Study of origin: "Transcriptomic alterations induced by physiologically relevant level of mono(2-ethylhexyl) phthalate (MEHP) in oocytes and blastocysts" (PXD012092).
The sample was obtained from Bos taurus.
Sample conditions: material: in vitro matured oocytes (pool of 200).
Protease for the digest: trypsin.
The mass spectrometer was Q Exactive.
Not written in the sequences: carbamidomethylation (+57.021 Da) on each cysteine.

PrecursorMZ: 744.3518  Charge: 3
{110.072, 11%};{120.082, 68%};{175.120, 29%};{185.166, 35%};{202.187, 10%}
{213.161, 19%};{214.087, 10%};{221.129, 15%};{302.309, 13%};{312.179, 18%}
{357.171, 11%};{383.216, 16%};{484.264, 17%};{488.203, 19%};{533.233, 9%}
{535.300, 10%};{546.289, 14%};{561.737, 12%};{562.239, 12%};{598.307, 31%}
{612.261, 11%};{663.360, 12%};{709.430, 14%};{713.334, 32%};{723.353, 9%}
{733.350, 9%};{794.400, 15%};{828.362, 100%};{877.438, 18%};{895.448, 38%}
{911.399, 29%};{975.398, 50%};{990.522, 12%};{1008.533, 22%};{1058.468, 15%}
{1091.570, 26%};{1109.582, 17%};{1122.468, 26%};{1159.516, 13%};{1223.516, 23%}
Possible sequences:
#1 VLGQHQMTITFM[Oxidation]N[Deamidated]DNTAHR [very strong]
Molecular formula: C93H147N29O31S2; Precursor mass error: +3.4 ppm; Matched intensity: 90%; Backbone bonds with an ion: 15 of 18; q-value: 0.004; Protein match: Zona pellucida sperm-binding protein 2 (ZP2, Q9BH10); Location: 106-124; Species: Bos taurus; Order not fixed by the main ion series: V1-L2, G3-H5
Identified fragments:
828.362: y7
120.082: imm F
975.398: y8
895.448: b8
185.166: a2
713.334: y6
598.307: y5
175.120: y1
911.399: y8-CH4SO
1091.570: b10-H2O
1122.468: y9
1223.516: y10
1008.533: b9
213.161: b2
488.203: y8^2+
877.438: b8-H2O
312.179: y2
1109.582: b10
484.264: y4
383.216: y3
1058.468: y9-CH4SO
794.400: b7
546.289: b10-H2O^2+
1159.516: y10-CH4SO
990.522: b9-H2O
663.360: b6
562.239: y9^2+ M+1
561.737: y9^2+
357.171: y6^2+
612.261: y10^2+
110.072: imm H
535.300: b5